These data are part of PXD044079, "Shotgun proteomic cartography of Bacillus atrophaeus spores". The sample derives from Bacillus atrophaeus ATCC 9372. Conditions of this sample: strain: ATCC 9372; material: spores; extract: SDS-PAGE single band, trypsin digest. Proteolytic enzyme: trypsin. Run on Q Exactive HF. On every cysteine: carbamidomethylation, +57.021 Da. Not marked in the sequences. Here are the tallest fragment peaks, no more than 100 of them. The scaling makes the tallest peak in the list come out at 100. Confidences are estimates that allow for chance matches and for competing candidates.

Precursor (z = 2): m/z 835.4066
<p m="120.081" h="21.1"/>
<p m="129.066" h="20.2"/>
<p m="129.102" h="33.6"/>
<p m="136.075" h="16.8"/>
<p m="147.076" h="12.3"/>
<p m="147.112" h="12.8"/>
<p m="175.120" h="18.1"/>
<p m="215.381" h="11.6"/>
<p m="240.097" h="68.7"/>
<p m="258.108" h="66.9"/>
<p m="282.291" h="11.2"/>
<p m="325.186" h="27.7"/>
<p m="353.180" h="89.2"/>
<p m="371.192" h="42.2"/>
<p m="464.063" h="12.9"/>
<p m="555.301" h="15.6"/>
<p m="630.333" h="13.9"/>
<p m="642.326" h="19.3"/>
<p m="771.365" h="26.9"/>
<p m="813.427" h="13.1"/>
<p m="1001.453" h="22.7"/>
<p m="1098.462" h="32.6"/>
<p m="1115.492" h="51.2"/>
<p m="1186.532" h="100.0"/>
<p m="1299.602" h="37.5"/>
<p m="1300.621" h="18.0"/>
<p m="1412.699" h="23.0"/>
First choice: EQLLANTEESNFFK, high, 99%
Chemical formula: C74H112N18O26 | Mass error: -0.5 ppm | Explained intensity: 77% | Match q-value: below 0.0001 | Protein's organism: Bacillus atrophaeus | Residues the ladder does not order: E1-Q2, T7-E8, S10-F13
Peak annotations: immonium F (120.08) | y(1)-H2O (129.10) | y(1) (147.11) | b(2)-H2O (240.10) | b(2) (258.11) | b(3)-H2O (353.18) | b(3) (371.19) | y(5) (642.33) | y(6) (771.37) | y(8) (1001.45) | y(9)-NH3 (1098.46) | y(9) (1115.49) | y(10) (1186.53) | y(11) (1299.60) | y(12) (1412.70)